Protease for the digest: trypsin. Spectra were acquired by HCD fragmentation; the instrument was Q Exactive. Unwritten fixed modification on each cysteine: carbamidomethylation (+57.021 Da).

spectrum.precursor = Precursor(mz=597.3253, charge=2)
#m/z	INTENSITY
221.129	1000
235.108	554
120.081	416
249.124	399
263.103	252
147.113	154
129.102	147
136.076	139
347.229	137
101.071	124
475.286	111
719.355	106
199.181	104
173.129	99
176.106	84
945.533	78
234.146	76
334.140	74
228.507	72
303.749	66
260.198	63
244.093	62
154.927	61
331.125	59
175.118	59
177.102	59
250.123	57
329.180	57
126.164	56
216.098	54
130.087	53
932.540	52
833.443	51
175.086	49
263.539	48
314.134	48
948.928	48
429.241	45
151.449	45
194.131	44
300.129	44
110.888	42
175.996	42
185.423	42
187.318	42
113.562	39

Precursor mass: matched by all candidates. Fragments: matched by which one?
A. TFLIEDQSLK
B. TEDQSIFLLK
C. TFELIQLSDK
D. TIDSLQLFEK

The answer is A. b and y ion matches: 7 for A, 2 for B, 3 for C and 1 for D.

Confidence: 0.99
Peak identities: immonium Q = 101.07; immonium F = 120.08; y1-H2O = 129.10; y1-NH3 = 130.09; y1 = 147.11; internal-QS = 216.10; a2 = 221.13; internal-DQ = 244.09; b2 = 249.12; y2 = 260.20; internal-QSL = 329.18; internal-DQS = 331.13; y3 = 347.23; b4 = 475.29; b6 = 719.36; y8 = 945.53